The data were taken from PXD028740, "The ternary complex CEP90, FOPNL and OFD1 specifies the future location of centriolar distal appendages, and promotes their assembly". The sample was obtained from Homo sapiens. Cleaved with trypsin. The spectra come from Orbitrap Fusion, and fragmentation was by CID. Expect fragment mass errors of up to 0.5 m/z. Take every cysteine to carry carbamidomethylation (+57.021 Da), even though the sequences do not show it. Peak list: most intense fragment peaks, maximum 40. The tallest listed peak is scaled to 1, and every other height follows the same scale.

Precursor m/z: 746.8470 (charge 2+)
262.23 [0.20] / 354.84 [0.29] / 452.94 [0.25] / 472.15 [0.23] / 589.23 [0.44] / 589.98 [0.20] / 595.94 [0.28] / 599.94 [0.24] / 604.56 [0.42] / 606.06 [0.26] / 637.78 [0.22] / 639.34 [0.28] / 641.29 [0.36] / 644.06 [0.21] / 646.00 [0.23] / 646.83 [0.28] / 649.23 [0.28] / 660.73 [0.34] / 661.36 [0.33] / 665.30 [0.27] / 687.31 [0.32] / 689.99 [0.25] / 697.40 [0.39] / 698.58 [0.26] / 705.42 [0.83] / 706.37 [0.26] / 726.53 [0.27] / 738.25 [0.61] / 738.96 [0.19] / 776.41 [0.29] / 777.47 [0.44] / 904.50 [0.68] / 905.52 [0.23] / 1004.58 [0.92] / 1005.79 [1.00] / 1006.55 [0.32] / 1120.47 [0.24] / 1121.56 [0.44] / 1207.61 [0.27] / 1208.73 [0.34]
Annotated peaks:
705.42 → y6
904.50 → y8
738.25 → precursor-H2O^2+
589.23 → b6
604.56 → y11^2+
660.73 → y12^2+
776.41 → y7
1207.61 → y11
706.37 → y6 13C
452.94 → y8^2+
1120.47 → y10
905.52 → y8 13C
262.23 → y2
Peptide matches:
- GDISDTQASNELSR - 0.99
Modifications: none | Chemical formula: C58H97N19O27 | Calculated monoisotopic mass: 1491.6801 Da | Error: -0.5 ppm | Intensity explained: 36% | Bond coverage: 7 of 13 | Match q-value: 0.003 | From protein: Histone-lysine N-methyltransferase, H3 lysine-36 specific (NSD1, Q96L73) | Location: 540-553 | Precursor neutral mass: 1491.679 Da | Termini: one end was not made by the enzyme